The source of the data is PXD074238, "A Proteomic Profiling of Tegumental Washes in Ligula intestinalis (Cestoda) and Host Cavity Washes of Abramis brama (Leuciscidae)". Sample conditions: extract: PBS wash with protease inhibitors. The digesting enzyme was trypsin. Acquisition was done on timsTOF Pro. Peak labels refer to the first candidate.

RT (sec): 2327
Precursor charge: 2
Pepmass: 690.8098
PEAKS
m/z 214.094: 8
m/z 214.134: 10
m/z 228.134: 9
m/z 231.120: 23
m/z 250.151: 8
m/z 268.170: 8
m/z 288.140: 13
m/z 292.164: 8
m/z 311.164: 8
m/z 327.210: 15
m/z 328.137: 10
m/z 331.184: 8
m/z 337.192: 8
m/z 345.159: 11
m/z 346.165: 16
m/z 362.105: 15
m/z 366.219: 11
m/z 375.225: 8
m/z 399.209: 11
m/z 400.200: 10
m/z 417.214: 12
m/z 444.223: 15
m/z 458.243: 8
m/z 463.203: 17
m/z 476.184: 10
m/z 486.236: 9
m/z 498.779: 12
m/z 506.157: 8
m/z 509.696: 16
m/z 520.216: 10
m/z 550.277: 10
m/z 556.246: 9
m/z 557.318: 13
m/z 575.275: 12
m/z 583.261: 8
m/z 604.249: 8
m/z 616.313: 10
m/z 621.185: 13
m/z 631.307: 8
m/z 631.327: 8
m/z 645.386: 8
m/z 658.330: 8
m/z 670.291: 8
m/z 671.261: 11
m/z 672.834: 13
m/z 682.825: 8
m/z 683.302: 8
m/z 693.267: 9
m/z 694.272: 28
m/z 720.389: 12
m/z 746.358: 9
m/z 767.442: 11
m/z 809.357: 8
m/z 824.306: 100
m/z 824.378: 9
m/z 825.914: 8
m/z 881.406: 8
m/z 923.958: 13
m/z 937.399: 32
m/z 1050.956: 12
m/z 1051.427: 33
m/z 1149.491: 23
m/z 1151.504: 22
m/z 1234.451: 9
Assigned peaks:
m/z 693.27: y7
m/z 824.31: y8
m/z 937.40: y9
m/z 1051.43: y10
m/z 231.12: b2
m/z 444.22: b4
m/z 557.32: b5
m/z 345.16: MVN internal
m/z 458.24: MVNL internal
Assignment: VMVNLMDDSGN(+0.98)GK [more likely than not]